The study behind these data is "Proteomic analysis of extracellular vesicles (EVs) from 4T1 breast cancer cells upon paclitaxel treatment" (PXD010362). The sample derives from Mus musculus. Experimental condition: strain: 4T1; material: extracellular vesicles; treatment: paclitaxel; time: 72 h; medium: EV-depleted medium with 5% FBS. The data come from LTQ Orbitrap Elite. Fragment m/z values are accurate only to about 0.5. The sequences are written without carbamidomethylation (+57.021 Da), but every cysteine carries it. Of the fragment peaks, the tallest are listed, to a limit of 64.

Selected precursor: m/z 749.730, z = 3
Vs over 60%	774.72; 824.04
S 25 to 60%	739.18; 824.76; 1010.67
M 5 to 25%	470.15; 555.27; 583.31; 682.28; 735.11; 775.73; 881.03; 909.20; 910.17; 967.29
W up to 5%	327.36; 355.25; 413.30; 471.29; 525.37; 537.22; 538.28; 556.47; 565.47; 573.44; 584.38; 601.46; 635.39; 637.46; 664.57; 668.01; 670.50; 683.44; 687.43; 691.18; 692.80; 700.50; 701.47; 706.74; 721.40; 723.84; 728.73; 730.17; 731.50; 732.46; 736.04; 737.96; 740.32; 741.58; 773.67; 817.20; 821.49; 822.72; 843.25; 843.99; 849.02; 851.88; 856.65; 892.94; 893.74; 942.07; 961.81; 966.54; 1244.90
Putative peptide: no peptide assigned